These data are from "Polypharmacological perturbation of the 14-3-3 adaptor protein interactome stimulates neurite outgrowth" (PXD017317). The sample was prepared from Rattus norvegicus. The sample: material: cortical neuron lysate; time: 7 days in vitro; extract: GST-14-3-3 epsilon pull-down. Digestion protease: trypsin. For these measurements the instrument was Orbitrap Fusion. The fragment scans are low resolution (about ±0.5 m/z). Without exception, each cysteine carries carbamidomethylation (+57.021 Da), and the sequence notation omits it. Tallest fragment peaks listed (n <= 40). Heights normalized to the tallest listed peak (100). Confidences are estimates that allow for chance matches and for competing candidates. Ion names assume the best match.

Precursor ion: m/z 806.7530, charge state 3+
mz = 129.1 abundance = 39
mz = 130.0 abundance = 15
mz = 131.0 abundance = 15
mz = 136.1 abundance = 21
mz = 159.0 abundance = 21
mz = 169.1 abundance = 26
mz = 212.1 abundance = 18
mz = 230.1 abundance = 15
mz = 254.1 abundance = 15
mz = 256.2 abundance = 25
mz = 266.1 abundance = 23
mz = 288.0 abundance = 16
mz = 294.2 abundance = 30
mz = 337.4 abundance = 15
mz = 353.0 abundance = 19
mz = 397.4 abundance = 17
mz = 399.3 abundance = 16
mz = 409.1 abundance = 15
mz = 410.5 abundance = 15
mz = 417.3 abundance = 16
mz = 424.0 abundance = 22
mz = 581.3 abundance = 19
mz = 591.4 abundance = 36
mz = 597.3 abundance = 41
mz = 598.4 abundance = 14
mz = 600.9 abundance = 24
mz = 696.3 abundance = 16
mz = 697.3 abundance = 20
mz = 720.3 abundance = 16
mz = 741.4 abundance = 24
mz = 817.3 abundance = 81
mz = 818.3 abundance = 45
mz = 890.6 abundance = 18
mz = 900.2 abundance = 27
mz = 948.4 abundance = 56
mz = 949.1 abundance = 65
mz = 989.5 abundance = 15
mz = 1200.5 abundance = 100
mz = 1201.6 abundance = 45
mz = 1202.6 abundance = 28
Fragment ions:
  1200.5 y12
  817.3 y8
  948.4 y19++
  818.3 y8 iso1
  1201.6 y12 iso1
  591.4 y6
  900.2 y18++
  600.9 y12++ or b13-H2O++
  159.0 b2
  212.1 b3-H2O
  720.3 y7
  131.0 a2
  230.1 b3
  409.1 y8++
  989.5 y20-NH3++ or y20-H2O++
Peptide call: SAAPPVPPASLMVPGTKPEAGSNSR (confidence 90%)
Modifications: none; Theoretical neutral mass: 2417.2373 Da; Matched intensity: 48%